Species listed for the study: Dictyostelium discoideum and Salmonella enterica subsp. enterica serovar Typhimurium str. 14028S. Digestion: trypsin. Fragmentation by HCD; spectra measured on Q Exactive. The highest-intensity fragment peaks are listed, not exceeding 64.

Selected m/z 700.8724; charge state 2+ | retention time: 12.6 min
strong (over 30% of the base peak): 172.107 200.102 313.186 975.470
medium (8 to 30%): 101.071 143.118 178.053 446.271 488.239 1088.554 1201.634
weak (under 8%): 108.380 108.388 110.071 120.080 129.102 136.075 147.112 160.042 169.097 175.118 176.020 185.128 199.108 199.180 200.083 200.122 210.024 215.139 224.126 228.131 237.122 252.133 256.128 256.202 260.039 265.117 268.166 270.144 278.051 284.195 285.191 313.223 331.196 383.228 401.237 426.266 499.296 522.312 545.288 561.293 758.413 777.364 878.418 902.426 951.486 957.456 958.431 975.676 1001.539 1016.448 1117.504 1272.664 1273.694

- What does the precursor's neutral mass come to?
  1399.730 Da, where the mass equals 2 times (m/z − 1.00728).

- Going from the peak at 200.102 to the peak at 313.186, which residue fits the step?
  The residue mass of leucine or isoleucine (L/I) is 113.084, which matches the gap of 113.084.

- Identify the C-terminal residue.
  R = arginine.

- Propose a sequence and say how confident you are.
  * (+57.02)-AAILPTSEDSLAR (confidence 85%)

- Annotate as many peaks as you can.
  y1 175.118, y4 446.271, y5 561.293, y7 777.364, y8 878.418, y9 975.470, y9(2+) 488.239, y10 1088.554, y11 1201.634, y12 1272.664, b2 200.102, b3 313.186, b4 426.266, y9-H2O 957.456, a1 101.071, a2 172.107, a3 285.191, AI internal 185.128, PT internal 199.108

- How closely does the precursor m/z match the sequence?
  m/z (calc) = 700.8726; error = -0.3 ppm.